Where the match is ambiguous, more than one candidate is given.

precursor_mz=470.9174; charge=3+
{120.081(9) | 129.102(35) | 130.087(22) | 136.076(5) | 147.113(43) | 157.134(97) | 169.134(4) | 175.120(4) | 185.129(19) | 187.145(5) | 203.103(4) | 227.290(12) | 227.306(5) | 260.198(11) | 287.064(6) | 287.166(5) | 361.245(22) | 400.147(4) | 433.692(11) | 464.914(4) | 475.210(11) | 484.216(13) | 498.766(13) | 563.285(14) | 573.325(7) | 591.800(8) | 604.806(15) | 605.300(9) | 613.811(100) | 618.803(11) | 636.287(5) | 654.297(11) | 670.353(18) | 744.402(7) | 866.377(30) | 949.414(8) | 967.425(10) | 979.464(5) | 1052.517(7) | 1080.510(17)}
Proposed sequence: ALTEH(ox)RNPDTLK, 70%
Precursor neutral mass: 1409.730 Da
Matched peaks:
147.113  y1
260.198  y2
361.245  y3
573.325  y5
287.166  y5++
498.766  y8++
563.285  y9++
613.811  y10++
670.353  y11++
185.129  b2
129.102  y1-H2O
130.087  y1-NH3
604.806  y10-H2O++
605.300  y10-NH3++
157.134  a2
464.914  parent-H2O+++

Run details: The biological source of the sample is Arabidopsis thaliana. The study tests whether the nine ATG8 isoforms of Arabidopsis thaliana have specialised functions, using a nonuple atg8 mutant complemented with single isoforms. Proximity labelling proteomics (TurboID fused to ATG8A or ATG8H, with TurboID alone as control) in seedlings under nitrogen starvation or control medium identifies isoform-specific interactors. The enzyme used for digestion was trypsin. The instrument in this experiment was Orbitrap Exploris 480; ions were fragmented by HCD.